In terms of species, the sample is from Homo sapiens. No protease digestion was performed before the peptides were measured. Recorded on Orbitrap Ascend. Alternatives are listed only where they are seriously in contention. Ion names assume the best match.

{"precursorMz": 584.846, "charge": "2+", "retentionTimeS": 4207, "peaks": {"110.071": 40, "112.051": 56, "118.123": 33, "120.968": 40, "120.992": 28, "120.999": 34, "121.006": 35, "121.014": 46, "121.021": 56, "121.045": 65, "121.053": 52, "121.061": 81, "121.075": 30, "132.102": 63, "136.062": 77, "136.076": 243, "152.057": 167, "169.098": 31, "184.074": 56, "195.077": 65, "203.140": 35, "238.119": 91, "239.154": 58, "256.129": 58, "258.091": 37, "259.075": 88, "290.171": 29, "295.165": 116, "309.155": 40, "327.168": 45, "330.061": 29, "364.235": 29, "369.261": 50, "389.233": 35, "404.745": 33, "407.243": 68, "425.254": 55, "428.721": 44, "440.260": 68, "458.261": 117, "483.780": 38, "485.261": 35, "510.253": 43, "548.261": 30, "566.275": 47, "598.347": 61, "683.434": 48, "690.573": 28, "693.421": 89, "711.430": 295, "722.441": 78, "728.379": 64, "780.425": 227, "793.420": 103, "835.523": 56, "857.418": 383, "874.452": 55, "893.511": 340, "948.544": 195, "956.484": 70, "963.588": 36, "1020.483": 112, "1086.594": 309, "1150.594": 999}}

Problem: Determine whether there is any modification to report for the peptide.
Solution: No.

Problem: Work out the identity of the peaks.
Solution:
110.071	H immonium
132.102	y_1
203.140	y_2
290.171	y_3
404.745	b_7(2+)
440.260	b_8(2+)
458.261	y_5
483.780	b_9(2+)
485.261	b_4
598.347	b_5
683.434	a_6
693.421	b_6-H2O
711.430	b_6
948.544	b_9-H2O

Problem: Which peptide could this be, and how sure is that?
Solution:
1) HPIHIIPASAI - 99%

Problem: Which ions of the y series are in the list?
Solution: y1, y2, y3 and y5.

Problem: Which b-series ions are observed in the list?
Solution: b4, b5, b6, b7, b8 and b9.

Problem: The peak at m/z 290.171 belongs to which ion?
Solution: At m/z 290.171 the ion is y_3, which denotes the last 3 residues (SAI), charge 1+.